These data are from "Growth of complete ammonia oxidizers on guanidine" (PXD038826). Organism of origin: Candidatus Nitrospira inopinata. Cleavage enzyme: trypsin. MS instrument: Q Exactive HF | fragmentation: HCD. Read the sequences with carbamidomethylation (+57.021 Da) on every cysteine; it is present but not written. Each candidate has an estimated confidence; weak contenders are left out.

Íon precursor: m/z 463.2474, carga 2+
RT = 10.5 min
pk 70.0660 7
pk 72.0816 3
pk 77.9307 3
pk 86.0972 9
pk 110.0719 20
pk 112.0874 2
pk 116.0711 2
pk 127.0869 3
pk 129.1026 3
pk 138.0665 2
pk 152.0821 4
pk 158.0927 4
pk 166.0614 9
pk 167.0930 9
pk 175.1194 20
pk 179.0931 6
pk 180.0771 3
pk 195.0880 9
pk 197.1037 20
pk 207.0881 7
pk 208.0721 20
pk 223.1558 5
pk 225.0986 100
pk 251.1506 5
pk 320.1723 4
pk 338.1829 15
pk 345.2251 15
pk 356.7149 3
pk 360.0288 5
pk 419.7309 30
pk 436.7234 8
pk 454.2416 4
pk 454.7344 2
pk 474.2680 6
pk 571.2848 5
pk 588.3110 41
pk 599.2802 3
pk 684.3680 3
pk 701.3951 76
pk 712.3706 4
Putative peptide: SHLNEGIR
Probability correct: 99%
Runners-up: none found
Formula: C38H64N14O13; Monoisotopic mass: 924.4777 Da; Error: +2.7 ppm; Bonds covered: 6 of 7; Protein: Putative ABC-type transport system, ATPase and permease component (NITINOP_0489, A0A0S4KQ57); Location: 338-345; Species: Candidatus Nitrospira
Fragment assignments:
pk 70.0660 7 n/a
pk 72.0816 3 n/a
pk 77.9307 3 n/a
pk 86.0972 9 immonium L/I
pk 110.0719 20 immonium H
pk 112.0874 2 immonium R-NH3
pk 116.0711 2 n/a
pk 127.0869 3 n/a
pk 129.1026 3 n/a
pk 138.0665 2 n/a
pk 152.0821 4 n/a
pk 158.0927 4 y1-NH3
pk 166.0614 9 n/a
pk 167.0930 9 n/a
pk 175.1194 20 y1
pk 179.0931 6 n/a
pk 180.0771 3 n/a
pk 195.0880 9 n/a
pk 197.1037 20 a2
pk 207.0881 7 b2-H2O
pk 208.0721 20 n/a
pk 223.1558 5 int(HL-CO)
pk 225.0986 100 b2
pk 251.1506 5 int(HL)
pk 320.1723 4 b3-H2O
pk 338.1829 15 b3
pk 345.2251 15 y3
pk 356.7149 3 n/a
pk 360.0288 5 n/a
pk 419.7309 30 y7²⁺
pk 436.7234 8 n/a
pk 454.2416 4 prec-H2O²⁺
pk 454.7344 2 prec-NH3²⁺
pk 474.2680 6 y4
pk 571.2848 5 y5-NH3
pk 588.3110 41 y5
pk 599.2802 3 n/a
pk 684.3680 3 y6-NH3
pk 701.3951 76 y6
pk 712.3706 4 n/a